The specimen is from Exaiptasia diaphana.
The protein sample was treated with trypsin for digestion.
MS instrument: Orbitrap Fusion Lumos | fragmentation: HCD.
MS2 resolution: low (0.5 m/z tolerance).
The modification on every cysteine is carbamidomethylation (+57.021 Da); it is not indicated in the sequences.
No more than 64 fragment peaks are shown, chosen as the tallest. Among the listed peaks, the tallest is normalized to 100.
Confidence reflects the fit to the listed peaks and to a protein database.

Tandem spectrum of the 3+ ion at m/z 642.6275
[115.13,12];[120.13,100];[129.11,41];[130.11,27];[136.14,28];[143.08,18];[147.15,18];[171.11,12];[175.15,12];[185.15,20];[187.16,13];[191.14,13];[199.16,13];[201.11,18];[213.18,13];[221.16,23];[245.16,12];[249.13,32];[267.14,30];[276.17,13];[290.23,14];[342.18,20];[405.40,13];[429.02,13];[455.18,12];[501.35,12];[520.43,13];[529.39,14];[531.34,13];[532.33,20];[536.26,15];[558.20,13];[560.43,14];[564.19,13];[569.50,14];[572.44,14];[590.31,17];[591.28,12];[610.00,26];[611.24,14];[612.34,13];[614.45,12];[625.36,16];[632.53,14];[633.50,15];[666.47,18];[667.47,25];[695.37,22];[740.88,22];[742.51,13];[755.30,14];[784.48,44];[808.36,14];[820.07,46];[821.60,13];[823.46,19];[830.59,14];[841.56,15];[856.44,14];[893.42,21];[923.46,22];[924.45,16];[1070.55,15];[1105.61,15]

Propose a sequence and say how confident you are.
EHPDEFTFDIYHTFK [99%]

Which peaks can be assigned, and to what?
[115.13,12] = unknown;[120.13,100] = imm F;[129.11,41] = y1-18;[130.11,27] = unknown;[136.14,28] = imm Y;[143.08,18] = unknown;[147.15,18] = y1;[171.11,12] = unknown;[175.15,12] = unknown;[185.15,20] = unknown;[187.16,13] = unknown;[191.14,13] = unknown;[199.16,13] = unknown;[201.11,18] = unknown;[213.18,13] = unknown;[221.16,23] = unknown;[245.16,12] = unknown;[249.13,32] = b2-18;[267.14,30] = b2;[276.17,13] = y2-18;[290.23,14] = unknown;[342.18,20] = unknown;[405.40,13] = unknown;[429.02,13] = b7^2;[455.18,12] = unknown;[501.35,12] = unknown;[520.43,13] = unknown;[529.39,14] = unknown;[531.34,13] = unknown;[532.33,20] = y4;[536.26,15] = y8^2;[558.20,13] = unknown;[560.43,14] = unknown;[564.19,13] = unknown;[569.50,14] = unknown;[572.44,14] = unknown;[590.31,17] = unknown;[591.28,12] = unknown;[610.00,26] = unknown;[611.24,14] = unknown;[612.34,13] = unknown;[614.45,12] = unknown;[625.36,16] = unknown;[632.53,14] = unknown;[633.50,15] = unknown;[666.47,18] = unknown;[667.47,25] = unknown;[695.37,22] = y5;[740.88,22] = unknown;[742.51,13] = unknown;[755.30,14] = b6;[784.48,44] = unknown;[808.36,14] = y6;[820.07,46] = unknown;[821.60,13] = unknown;[823.46,19] = unknown;[830.59,14] = y13^2;[841.56,15] = unknown;[856.44,14] = b7;[893.42,21] = unknown;[923.46,22] = y7;[924.45,16] = y7 M+1;[1070.55,15] = y8;[1105.61,15] = unknown